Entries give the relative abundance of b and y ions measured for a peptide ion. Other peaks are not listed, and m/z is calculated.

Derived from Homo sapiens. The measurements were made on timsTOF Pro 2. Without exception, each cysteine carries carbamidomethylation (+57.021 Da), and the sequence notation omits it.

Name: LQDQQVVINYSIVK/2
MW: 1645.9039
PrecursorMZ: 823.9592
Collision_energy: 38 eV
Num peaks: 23
242.1499 38 b2
246.1812 10 y2
357.1768 23 b3
359.2653 8 y3
446.2973 13 y4
485.2354 55 b4
609.3607 16 y5
613.2940 42 b5
712.3624 77 b6
723.4036 41 y6
811.4308 33 b7
836.4876 94 y7
924.5149 14 b8
935.5560 100 y8
1034.6245 60 y9
1038.5579 15 b9
1162.6830 28 y10
1201.6212 16 b10
1288.6532 9 b11
1290.7416 11 y11
1401.7373 11 b12
1405.7686 25 y12
1500.8057 5 b13

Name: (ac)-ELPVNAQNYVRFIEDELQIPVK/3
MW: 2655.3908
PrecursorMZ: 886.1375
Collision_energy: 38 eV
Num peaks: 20
343.2340 52 y3
456.3181 62 y4
584.3766 48 y5
595.3086 62 b5
697.4607 56 y6
737.3779 23 b12++
793.4510 21 y13++
826.5033 100 y7
858.4412 64 b14++
932.0042 50 y15++
941.5302 60 y8
996.0334 79 y16++
1031.5520 83 y17++
1070.5729 44 y9
1071.5105 80 b9
1088.5735 64 y18++
1138.1077 62 y19++
1183.6569 28 y10
1186.6340 85 y20++
1330.7253 50 y11

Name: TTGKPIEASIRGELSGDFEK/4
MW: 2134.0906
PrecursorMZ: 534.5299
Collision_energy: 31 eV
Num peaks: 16
423.2238 63 y3
485.2718 19 b5
538.2507 55 y4
569.2804 33 y10++
595.2722 24 y5
598.3559 26 b6
625.8224 38 y11++
669.3384 58 y12++
682.3043 43 y6
704.8570 63 y13++
727.3985 33 b7
769.3783 56 y14++
795.3883 34 y7
825.9203 55 y15++
874.4467 100 y16++
981.4524 33 y9

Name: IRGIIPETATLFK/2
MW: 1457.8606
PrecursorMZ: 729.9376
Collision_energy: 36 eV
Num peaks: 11
294.1812 58 y2
508.3130 78 y4
553.3820 89 b5
579.3501 52 y5
680.3978 100 y6
880.5251 48 b8
906.4931 71 y8
951.5622 35 b9
1165.6940 23 b11
1189.6827 29 y11
1312.7623 36 b12

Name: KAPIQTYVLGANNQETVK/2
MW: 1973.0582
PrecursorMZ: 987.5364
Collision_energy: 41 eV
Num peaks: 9
538.3348 55 b5
802.4457 54 b7
901.5142 58 b8
960.4745 100 y9
1014.5983 75 b9
1073.5586 43 y10
1172.6270 40 y11
1335.6903 51 y12
1498.8013 7 b14

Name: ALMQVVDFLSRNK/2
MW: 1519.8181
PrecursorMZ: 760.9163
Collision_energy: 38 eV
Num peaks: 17
316.1689 35 b3
417.2568 48 y3
444.2275 44 b4
504.2889 44 y4
543.2960 37 b5
617.3729 40 y5
642.3643 39 b6
757.3913 29 b7
764.4413 60 y6
879.4683 39 y7
904.4597 40 b8
978.5367 100 y8
1017.5438 27 b9
1077.6051 26 y9
1205.6637 21 y10
1260.6769 11 b11
1336.7042 25 y11

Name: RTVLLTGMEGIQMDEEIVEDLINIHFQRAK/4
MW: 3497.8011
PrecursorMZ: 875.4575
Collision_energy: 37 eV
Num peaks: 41
357.2245 19 b3
436.7548 60 b8++
470.3085 25 b4
501.2761 40 b9++
502.3096 33 y4
529.7868 86 b10++
563.8276 38 y9++
583.3926 51 b5
586.3288 44 b11++
649.3780 21 y5
650.3581 49 b12++
677.8831 41 y11++
684.4403 45 b6
715.8784 40 b13++
741.4617 72 b7
742.4044 36 y12++
773.3918 43 b14++
786.4370 17 y6
791.9387 65 y13++
837.9131 28 b15++
848.4807 49 y14++
872.5023 60 b8
899.5210 23 y7
902.4344 35 b16++
913.0020 25 y15++
977.5233 40 y16++
1001.5448 21 b9
1013.5639 27 y8
1035.0367 100 y17++
1058.5663 67 b10
1073.0320 77 b19++
1100.5570 41 y18++
1126.6479 21 y9
1164.5863 95 y19++
1171.6504 36 b11
1187.0874 42 b21++
1221.1283 35 y20++
1249.6390 33 y21++
1299.7090 20 b12
1430.7494 28 b13
1545.7764 12 b14

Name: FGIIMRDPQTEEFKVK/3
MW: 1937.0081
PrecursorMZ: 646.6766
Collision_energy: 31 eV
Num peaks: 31
318.1812 62 b3
374.2762 18 y3
390.2185 27 y6++
431.2653 28 b4
440.7424 17 y7++
465.7469 12 b8++
521.3446 16 y4
529.7762 15 b9++
553.2980 39 y9++
562.3058 16 b5
580.3000 23 b10++
644.8214 22 b11++
650.3872 5 y5
688.8621 57 y11++
709.3427 12 b12++
718.4069 12 b6
754.3823 66 y12++
779.4298 21 y6
810.9243 100 y13++
833.4338 22 b7
867.4664 15 y14++
880.4775 35 y7
895.9771 35 y15++
896.4586 19 b15++
930.4866 11 b8
1008.5360 9 y8
1058.5452 5 b9
1105.5887 12 y9
1159.5929 2 b10
1220.6157 26 y10
1417.6780 14 b12

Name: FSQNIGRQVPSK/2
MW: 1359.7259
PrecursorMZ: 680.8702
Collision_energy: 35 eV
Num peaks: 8
331.1976 100 y3
430.2660 45 y4
477.2092 30 b4
771.4471 44 y7
884.5312 39 y8
931.4744 46 b8
998.5742 35 y9
1030.5428 30 b9

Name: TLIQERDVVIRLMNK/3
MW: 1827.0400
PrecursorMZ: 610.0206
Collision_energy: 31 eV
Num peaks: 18
215.1390 33 b2
328.2231 74 b3
437.2706 41 y7++
478.2640 27 b8++
486.8048 51 y8++
622.3688 43 y10++
662.3908 29 b11++
686.8901 42 y11++
750.9194 65 y12++
774.4655 100 y6
784.4531 24 b13++
807.4614 93 y13++
841.4745 54 b14++
856.4523 44 b7
864.0035 70 y14++
873.5339 45 y7
955.5208 8 b8
972.6023 4 y8

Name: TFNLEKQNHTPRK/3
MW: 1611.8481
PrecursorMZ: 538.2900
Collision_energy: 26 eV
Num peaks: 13
249.1234 32 b2
363.1663 45 b3
400.2667 43 y3
476.2504 62 b4
501.3144 15 y4
504.7885 45 y8++
556.7778 52 b9++
569.3098 62 y9++
607.3016 43 b10++
625.8518 59 y10++
682.8733 100 y11++
752.4162 33 y6
880.4748 29 y7

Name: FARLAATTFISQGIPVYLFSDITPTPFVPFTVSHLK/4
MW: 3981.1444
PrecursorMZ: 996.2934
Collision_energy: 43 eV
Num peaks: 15
416.7374 67 b8++
484.2878 38 y4
583.3562 28 y5
590.3297 100 b11++
630.3722 22 b6
654.3589 31 b12++
682.8697 57 b13++
928.5251 31 y8
975.5460 24 b18++
979.5359 26 b9
1092.6200 18 b10
1271.7147 27 y11
1364.7321 24 b13
1402.2571 41 y25++
1477.8162 36 b14

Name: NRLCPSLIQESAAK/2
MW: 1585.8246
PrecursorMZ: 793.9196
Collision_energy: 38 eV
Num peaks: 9
376.2191 29 y4
633.3203 60 y6
641.3188 68 b5
746.4043 75 y7
841.4349 100 b7
954.5189 85 b8
1043.5731 81 y10
1369.6892 76 b12
1440.7263 50 b13